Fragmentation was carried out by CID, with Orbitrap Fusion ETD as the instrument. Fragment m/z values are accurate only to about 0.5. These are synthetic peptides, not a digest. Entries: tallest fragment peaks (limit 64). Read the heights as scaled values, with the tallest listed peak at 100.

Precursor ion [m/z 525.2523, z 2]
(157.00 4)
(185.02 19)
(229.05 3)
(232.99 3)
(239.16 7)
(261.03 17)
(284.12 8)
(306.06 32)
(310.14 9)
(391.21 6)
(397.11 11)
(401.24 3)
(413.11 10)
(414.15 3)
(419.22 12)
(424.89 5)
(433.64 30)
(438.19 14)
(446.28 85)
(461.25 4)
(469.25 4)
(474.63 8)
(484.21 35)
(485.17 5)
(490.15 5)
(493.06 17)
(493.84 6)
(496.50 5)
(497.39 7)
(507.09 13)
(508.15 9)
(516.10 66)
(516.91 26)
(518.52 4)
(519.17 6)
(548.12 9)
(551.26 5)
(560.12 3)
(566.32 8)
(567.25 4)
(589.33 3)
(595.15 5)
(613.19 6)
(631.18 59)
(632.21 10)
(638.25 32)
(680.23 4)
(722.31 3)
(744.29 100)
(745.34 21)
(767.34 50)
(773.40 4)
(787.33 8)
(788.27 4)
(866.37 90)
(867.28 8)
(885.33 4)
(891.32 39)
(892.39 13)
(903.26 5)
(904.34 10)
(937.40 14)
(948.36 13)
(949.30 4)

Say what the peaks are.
{"y2 +YK": 310.14, "y3 +S": 397.11, "y4 +S": 484.21, "y5 +M(+15.99)": 631.18, "y6 +L": 744.29, "y7 +F": 891.32, "y7(2+)": 446.28, "y8 +G": 948.36, "y8(2+)": 474.63, "b3 +TGF": 306.06, "b4 +L": 419.22, "b5 +M(+15.99)": 566.32, "b8 +SSY": 903.26, "y5-18": 613.19, "b4-18": 401.24, "b5-18": 548.12, "b7-18": 722.31, "b8-18": 885.33, "a4": 391.21, "parent-18(2+)": 516.10, "y4 13C": 485.17, "y5 13C": 632.21, "y6 13C": 745.34, "y7 13C": 892.39, "y8 13C": 949.30}

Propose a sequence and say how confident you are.
TGFLM(+15.99)SSYK - 99%

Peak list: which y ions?
y2, y3, y4, y5, y6, y7 and y8.